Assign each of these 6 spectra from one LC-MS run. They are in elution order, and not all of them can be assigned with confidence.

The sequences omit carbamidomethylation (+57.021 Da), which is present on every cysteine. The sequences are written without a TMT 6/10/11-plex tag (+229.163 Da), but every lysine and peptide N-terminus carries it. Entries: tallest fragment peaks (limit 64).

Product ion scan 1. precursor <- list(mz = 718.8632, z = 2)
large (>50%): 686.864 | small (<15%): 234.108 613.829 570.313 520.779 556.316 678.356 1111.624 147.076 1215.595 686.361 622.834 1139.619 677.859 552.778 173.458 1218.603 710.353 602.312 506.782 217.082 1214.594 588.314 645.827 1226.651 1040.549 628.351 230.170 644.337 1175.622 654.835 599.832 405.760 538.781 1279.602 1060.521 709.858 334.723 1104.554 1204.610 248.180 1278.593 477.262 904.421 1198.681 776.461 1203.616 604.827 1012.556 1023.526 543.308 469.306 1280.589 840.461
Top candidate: M[+15.9949]RPGVACSVSQ
Confidence: confident
Next best: none
Precursor error: +0.3 ppm | From protein: Large ribosomal subunit protein uL6 (RPL9, P32969) | Protein positions: 128-138 | Taxon: Homo sapiens
Explained peaks: 147.076 is y1 | 234.108 is y2 | 904.421 is y9 | 1060.521 is y10 | 1104.554 is b8 | 552.778 is b8++ | 1203.616 is b9 | 602.312 is b9++ | 645.827 is b10++ | 217.082 is y2-NH3 | 469.306 is b2-CH4SO | 840.461 is b6-NH3 | 1040.549 is b8-CH4SO | 1139.619 is b9-CH4SO | 1226.651 is b10-CH4SO | 1175.622 is a9 | 686.864 is parent-CH4SO++ | 709.858 is parent-H2O++ | 710.353 is parent-NH3++ | 230.170 is intact tag | 1204.610 is b9 iso1

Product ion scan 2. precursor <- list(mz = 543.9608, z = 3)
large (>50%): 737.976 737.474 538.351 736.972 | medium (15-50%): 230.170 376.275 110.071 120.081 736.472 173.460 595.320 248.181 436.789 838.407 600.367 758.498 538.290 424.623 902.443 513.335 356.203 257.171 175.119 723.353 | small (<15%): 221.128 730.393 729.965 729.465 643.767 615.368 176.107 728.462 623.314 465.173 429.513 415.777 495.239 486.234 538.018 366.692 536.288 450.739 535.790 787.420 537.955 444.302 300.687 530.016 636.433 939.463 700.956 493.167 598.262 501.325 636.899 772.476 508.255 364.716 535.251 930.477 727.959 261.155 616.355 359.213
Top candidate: TIGNN[+0.9840]GDQSHK
Confidence: confident
Next best: none
Precursor error: +5.0 ppm | From protein: Dehydrogenase/reductase SDR family member 7 (DHRS7, Q9Y394) | Protein positions: 253-263 | Taxon: Homo sapiens
Explained peaks: 376.275 is y1 | 513.335 is y2 | 257.171 is y2++ | 600.367 is y3 | 300.687 is y3++ | 364.716 is y4++ | 450.739 is y6++ | 508.255 is y7++ | 444.302 is b2 | 501.325 is b3 | 615.368 is b4 | 730.393 is b5 | 787.420 is b6 | 902.443 is b7 | 356.203 is y4-NH3++ | 537.955 is parent-H2O+++ | 110.071 is H immonium | 230.170 is intact tag

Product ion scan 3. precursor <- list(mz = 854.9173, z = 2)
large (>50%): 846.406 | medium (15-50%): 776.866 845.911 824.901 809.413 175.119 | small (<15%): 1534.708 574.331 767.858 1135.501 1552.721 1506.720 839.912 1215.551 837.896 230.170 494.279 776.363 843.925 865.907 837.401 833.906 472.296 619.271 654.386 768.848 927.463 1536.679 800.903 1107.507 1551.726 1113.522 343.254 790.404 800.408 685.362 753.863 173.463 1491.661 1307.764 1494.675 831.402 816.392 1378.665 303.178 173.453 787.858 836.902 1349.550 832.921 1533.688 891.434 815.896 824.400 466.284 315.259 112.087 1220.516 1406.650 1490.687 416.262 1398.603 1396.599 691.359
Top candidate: LEQCHSEASLQR, carrying a sodium ion in place of a proton (+21.982 Da) at an undetermined site
Confidence: fairly confident
Next best: none
From protein: Acrosin-binding protein (ACRBP, Q8NEB7) | Protein positions: 382-393 | Taxon: Homo sapiens
Explained peaks: 175.119 is y1 | 303.178 is y2 | 416.262 is y3 | 574.331 is y5 | 790.404 is y7 | 927.463 is y8 | 1215.551 is y10 | 343.254 is b1 | 494.279 is b2 | 1135.501 is b7 | 1406.650 is b10 | 1534.708 is b11 | 767.858 is b11++ | 685.362 is y6-H2O | 1349.550 is y11-NH3 | 315.259 is a1 | 466.284 is a2 | 1107.507 is a7 | 1378.665 is a10 | 1506.720 is a11 | 845.911 is parent-H2O++ | 846.406 is parent-NH3++ | 112.087 is R-NH3 immonium | 230.170 is intact tag

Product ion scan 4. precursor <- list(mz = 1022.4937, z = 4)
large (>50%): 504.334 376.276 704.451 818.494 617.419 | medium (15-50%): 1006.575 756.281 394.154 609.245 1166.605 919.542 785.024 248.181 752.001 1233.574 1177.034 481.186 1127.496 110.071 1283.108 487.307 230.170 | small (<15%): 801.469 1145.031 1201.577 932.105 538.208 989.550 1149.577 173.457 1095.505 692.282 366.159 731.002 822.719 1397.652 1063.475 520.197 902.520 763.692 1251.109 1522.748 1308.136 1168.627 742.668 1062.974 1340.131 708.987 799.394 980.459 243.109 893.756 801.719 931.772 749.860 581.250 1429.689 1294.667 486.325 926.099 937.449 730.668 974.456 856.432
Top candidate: CIHSGAM[+15.9949]PQNYQ[-17.0265]DSLGHEVIVNNQCSTNSLQK
Confidence: doubtful
Next best: CIHSGAM[+15.9949]PQ[-17.0265]NYQDSLGHEVIVNNQCSTNSLQK - doubtful; CIHSGAM[+15.9949]PQN[-17.0265]YQDSLGHEVIVNNQCSTNSLQK - doubtful
Explained peaks (first sequence): 376.276 is y1 | 504.334 is y2 | 617.419 is y3 | 704.451 is y4 | 818.494 is y5 | 919.542 is y6 | 1006.575 is y7 | 1166.605 is y8 | 1294.667 is y9 | 1522.748 is y11 | 1062.974 is b17++ | 708.987 is b17+++ | 1127.496 is b18++ | 752.001 is b18+++ | 1177.034 is b19++ | 785.024 is b19+++ | 1233.574 is b20++ | 822.719 is b20+++ | 1283.108 is b21++ | 1340.131 is b22++ | 893.756 is b22+++ | 931.772 is b23+++ | 974.456 is b24+++ | 486.325 is y2-H2O | 487.307 is y2-NH3 | 801.469 is y5-NH3 | 902.520 is y6-NH3 | 989.550 is y7-NH3 | 1149.577 is y8-NH3 | 243.109 is int QN | 110.071 is H immonium | 230.170 is intact tag | 932.105 is b23+++ iso1 | 1063.475 is b17++ iso1

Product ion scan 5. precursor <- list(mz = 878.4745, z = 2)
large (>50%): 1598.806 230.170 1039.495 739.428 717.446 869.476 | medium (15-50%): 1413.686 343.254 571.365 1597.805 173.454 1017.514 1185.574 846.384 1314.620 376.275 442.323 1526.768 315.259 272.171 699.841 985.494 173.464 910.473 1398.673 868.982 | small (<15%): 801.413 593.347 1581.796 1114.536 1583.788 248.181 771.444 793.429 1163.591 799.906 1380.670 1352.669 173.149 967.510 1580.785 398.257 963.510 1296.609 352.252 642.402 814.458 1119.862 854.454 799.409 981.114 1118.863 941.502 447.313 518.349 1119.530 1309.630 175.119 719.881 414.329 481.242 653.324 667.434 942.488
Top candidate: LVEAEMDGAAAAK and a sodium ion in place of a proton (+21.982 Da), position not fixed by the fragments
Confidence: fairly confident
Next best: none
From protein: Outer dense fiber protein 2 (ODF2, Q5BJF6) | Protein positions: 211-223 | Taxon: Homo sapiens
Explained peaks: 376.275 is y1 | 447.313 is y2 | 518.349 is y3 | 717.446 is y6 | 854.454 is y7 | 985.494 is y8 | 1114.536 is y9 | 1185.574 is y10 | 1314.620 is y11 | 1413.686 is y12 | 343.254 is b1 | 442.323 is b2 | 571.365 is b3 | 642.402 is b4 | 771.444 is b5 | 1039.495 is b7 | 1309.630 is b11 | 1380.670 is b12 | 1296.609 is y11-H2O | 315.259 is a1 | 414.329 is a2 | 1352.669 is a12 | 230.170 is intact tag

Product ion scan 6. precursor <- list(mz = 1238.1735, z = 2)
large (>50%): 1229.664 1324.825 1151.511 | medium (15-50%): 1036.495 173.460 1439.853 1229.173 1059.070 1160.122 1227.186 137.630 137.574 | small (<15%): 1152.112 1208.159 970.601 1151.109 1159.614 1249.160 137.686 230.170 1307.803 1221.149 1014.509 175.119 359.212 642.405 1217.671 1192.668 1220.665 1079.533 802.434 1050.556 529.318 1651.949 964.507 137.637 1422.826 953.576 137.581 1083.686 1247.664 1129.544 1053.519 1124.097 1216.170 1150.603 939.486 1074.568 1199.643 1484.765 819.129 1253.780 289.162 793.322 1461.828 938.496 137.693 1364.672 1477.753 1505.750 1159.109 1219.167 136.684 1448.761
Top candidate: ELGICPDDAAVIPIKNNR, carrying a sodium ion in place of a proton (+21.982 Da) at an undetermined site
Confidence: fairly confident
Next best: none
From protein: Prolactin-inducible protein (PIP, P12273) | Protein positions: 119-136 | Taxon: Homo sapiens
Explained peaks: 175.119 is y1 | 289.162 is y2 | 970.601 is y6 | 1083.686 is y7 | 1253.780 is y9 | 1324.825 is y10 | 1439.853 is y11 | 1059.070 is y17++ | 359.212 is b1 | 529.318 is b3 | 642.405 is b4 | 802.434 is b5 | 1036.495 is b7 | 1151.511 is b8 | 1505.750 is b12 | 1151.109 is b17++ | 953.576 is y6-NH3 | 1307.803 is y10-NH3 | 1422.826 is y11-NH3 | 1050.556 is y17-NH3++ | 1477.753 is a12 | 1229.173 is parent-H2O++ | 1229.664 is parent-NH3++ | 230.170 is intact tag

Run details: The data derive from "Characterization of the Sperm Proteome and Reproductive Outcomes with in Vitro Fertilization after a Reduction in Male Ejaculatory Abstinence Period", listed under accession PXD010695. Sample source (organism): Homo sapiens. Conditions of this sample: material: sperm from semen; clinical group: normal. Enzymatic digestion was performed using trypsin. These are HCD spectra acquired on Orbitrap Fusion.